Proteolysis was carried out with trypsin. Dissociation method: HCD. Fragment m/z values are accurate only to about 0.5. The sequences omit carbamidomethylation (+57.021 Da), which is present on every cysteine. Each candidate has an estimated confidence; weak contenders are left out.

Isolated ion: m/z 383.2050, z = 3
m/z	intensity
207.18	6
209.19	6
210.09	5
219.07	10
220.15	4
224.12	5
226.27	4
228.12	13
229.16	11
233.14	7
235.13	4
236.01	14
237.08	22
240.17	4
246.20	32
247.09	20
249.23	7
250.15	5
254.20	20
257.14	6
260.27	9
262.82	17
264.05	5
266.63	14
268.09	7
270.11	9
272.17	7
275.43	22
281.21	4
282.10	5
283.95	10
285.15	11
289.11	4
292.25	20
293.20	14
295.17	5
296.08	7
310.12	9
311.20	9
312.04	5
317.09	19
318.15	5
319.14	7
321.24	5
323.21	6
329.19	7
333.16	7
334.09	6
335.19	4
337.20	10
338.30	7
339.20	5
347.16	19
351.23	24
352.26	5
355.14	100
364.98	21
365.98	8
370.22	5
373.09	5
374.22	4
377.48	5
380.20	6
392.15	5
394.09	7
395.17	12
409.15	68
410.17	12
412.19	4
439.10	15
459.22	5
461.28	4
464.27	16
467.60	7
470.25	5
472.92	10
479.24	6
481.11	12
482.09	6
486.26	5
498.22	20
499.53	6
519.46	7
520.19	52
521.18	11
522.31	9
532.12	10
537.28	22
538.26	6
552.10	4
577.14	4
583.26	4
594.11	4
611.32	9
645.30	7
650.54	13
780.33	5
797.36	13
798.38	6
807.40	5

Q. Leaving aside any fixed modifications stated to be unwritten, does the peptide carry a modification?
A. No modifications to list.

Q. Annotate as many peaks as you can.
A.
246.20	y2
409.15	y3
537.28	y4
797.36	y6
351.23	b3
498.22	b4
611.32	b5
228.12	y2-18
333.16	b3-18
323.21	a3
352.26	b3 13C
410.17	y3 13C
538.26	y4 13C
798.38	y6 13C

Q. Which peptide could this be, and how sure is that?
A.
- NVHFIQYAR (99%)

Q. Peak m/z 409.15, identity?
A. Peak m/z 409.15 -> y3: the last 3 residues (YAR), charge 1+.